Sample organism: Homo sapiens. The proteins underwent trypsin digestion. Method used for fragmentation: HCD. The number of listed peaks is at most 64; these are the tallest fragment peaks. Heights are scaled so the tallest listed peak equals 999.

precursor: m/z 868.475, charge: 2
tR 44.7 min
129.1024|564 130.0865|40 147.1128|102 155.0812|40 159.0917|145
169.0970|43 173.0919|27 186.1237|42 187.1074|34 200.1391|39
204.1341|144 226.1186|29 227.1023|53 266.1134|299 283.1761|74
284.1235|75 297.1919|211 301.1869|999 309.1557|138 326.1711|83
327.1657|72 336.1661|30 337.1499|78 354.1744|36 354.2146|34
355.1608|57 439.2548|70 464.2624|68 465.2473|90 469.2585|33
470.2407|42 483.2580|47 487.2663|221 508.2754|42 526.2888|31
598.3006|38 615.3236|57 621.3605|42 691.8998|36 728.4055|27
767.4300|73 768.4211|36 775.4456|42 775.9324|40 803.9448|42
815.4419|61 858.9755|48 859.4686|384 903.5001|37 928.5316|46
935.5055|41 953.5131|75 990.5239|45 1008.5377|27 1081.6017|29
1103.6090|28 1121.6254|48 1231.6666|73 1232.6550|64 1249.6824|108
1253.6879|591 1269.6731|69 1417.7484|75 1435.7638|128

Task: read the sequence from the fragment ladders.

Neutral precursor mass: 1734.935 Da, from m/z 868.475 at charge 2+.

Here is the y series, read from the C-terminus and starting from water plus a proton (19.018):
y1 147.1128: +128.0950 = K
y2 204.1341: +57.0213 = G
y3 301.1869: +97.0528 = P
y4 487.2663: +186.0794 = W
y5 615.3236: +128.0573 = Q
y6 728.4055: +113.0819 = L/I
y7 815.4419: +87.0364 = S
y8 928.5316: +113.0897 = L/I
y ion 1253.6879: +325.1563 = a gap of unknown composition
From the last y ion to the intact peptide (MH+): 482.25 = a gap of unknown composition

The b-ion series, read from the N-terminus, with a start of 1.007 (one proton):
b ion 284.1235: +283.1162 = a gap (could be P + W, in either order)
b ion 355.1608: +71.0373 = A
b ion 483.2580: +128.0972 = K
b ion 1008.5377: +525.2797 = a gap of unknown composition
b ion 1121.6254: +113.0877 = L/I
b ion 1249.6824: +128.0570 = Q
b ion 1435.7638: +186.0814 = W
Last b ion to whole peptide (MH+, less water): 282.17 = a gap of unknown composition

From these steps alone: [283.1162]AK[325.1563]LSLQWPGK. Any L could be I.

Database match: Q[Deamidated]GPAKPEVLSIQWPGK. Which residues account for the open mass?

283.1162: Q[Deamidated]GP, 283.117 by calculation
325.1563: PEV, 325.164 by calculation
The peptide's calculated mass is 1734.930 Da.

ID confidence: 99%
Fragment matches: 129.1024 y1-H2O, 130.0865 y1-NH3, 147.1128 y1, 155.0812 GP internal, 159.0917 imm. W, 169.0970 PA internal, 186.1237 y2-H2O, 187.1074 y2-NH3, 200.1391 AK internal, 204.1341 y2, 226.1186 GPA internal, 227.1023 PE internal, 266.1134 b3-H2O, 283.1761 y3-H2O, 284.1235 b3, 297.1919 PAK internal, 301.1869 y3, 326.1711 PEV internal, 327.1657 a4, 337.1499 b4-H2O, 354.2146 GPAK internal, 355.1608 b4, 439.2548 PEVL internal, 465.2473 b5-H2O, 469.2585 y4-H2O, 470.2407 y4-NH3, 483.2580 b5, 487.2663 y4, 526.2888 PEVLS internal, 598.3006 y5-NH3, 615.3236 y5, 728.4055 y6, 775.4456 y14²⁺, 803.9448 y15²⁺, 815.4419 y7, 859.4686 precursor-H2O²⁺, 903.5001 b9-H2O, 928.5316 y8, 990.5239 b10-H2O, 1008.5377 b10, 1103.6090 b11-H2O, 1121.6254 b11, 1231.6666 b12-H2O, 1232.6550 b12-NH3, 1249.6824 b12, 1253.6879 y11, 1417.7484 b13-H2O, 1435.7638 b13